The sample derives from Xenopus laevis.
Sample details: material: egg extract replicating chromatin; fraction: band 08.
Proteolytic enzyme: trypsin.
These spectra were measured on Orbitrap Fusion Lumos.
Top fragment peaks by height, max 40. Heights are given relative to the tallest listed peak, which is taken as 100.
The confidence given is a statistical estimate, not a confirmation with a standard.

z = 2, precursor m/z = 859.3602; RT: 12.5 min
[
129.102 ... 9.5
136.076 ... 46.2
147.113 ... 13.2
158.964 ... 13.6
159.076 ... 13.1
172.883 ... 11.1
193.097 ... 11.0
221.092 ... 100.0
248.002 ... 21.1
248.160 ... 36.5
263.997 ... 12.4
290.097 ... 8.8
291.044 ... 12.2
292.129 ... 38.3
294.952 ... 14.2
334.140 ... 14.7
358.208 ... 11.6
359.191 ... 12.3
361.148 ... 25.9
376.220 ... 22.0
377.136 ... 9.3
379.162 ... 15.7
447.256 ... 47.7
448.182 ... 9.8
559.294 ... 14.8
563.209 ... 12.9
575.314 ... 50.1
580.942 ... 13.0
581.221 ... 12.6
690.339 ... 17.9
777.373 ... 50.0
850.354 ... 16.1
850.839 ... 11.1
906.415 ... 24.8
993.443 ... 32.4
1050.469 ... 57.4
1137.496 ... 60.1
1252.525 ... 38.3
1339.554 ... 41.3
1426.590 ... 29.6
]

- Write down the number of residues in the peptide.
  Residue count: 18.

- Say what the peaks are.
  147.113: y1
248.160: y2
376.220: y3
447.256: y4
575.314: y6
690.339: y7
777.373: y8
906.415: y9
993.443: y10
1050.469: y11
1137.496: y12
1252.525: y13
1339.554: y14
1426.590: y15
221.092: b2
292.129: b3
379.162: b4
581.221: b6
129.102: y1-18
358.208: y3-18
359.191: y3-17
361.148: b4-18
448.182: b5-18
563.209: b6-18
193.097: a2
850.354: parent-18^2+
850.839: parent-17^2+
159.076: internal AS
290.097: internal SSD
136.076: Y immonium

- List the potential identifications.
  YGASSDSGSESDGAAQTK
Est. probability: 99%

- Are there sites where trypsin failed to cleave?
  No missed sites.

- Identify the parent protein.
  Nuclear pore complex protein Nup50 (nup50.S, Q6DCU3), residues 190 to 207.

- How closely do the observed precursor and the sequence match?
  Theory gives m/z 859.3610; the error is then -0.9 ppm.

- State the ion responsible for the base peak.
  m/z 221.092 is identified as b2, representing the first 2 residues (YG), charge 1+.